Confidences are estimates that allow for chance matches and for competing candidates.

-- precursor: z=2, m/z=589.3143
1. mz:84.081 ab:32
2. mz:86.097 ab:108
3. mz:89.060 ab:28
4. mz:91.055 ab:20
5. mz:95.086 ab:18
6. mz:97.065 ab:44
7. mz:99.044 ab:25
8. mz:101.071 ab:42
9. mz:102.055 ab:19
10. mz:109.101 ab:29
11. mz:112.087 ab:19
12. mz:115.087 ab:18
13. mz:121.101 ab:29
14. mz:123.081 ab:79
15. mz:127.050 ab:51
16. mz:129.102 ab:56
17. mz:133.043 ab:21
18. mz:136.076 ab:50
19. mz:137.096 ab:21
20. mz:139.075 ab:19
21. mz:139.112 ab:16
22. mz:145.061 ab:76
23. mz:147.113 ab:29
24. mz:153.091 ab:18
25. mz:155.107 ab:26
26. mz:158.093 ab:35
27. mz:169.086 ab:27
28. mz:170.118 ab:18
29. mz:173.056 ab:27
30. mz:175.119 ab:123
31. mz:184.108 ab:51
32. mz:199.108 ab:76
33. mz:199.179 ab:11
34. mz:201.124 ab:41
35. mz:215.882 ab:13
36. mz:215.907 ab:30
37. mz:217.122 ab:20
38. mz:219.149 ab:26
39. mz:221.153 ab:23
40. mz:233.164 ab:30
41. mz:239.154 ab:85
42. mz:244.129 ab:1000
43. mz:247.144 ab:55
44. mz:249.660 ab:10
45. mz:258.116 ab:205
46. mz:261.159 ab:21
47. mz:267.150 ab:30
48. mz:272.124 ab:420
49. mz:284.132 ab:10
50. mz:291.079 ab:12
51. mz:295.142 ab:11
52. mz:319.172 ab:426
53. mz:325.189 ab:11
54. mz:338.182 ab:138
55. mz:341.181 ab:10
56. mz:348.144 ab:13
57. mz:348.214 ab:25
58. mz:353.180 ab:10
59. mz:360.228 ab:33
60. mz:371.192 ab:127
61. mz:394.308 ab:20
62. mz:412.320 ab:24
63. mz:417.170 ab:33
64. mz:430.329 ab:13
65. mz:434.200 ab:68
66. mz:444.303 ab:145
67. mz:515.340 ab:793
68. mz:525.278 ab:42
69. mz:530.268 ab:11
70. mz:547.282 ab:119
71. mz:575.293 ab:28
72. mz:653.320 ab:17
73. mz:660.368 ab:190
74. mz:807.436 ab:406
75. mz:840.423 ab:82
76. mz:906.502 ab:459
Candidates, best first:
1) [Carbamidomethyl]-DVVFLIDGSR [favoured, 80%]
2) D[Carbamidomethyl]VVFLIDGSR [outside chance, 5%]
Source protein: Collagen alpha-3(VI) chain (Col6a3, E9PWQ3)
Position in protein: 1230-1239
Taxon: Mus musculus
Neutral mass: 1176.614 Da
Fragment annotation (first sequence):
* 244.129 = a2
* 906.502 = y8
* 319.172 = y3
* 272.124 = b2
* 807.436 = y7
* 660.368 = y6
* 371.192 = b3
* 175.119 = y1
* 547.282 = y5
* 86.097 = Imm-L/I
* 145.061 = a1
* 434.200 = y4
* 247.144 = internal VF
* 158.093 = y1-17
* 360.228 = internal VFL
* 417.170 = y4-17
* 233.164 = internal FL-28
* 173.056 = b1
* 219.149 = internal VF-28
* 261.159 = internal FL
* 112.087 = Imm-R-17
* 353.180 = b3-18

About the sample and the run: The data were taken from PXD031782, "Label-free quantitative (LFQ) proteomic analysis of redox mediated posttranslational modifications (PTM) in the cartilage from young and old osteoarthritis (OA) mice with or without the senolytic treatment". Sample: Mus musculus. Recorded for this sample: strain: C57BL/6; material: knee joint cartilage; health: osteoarthritis (anterior cruciate ligament transection). The peptides result from digestion with trypsin. The spectra were recorded on Q Exactive HF.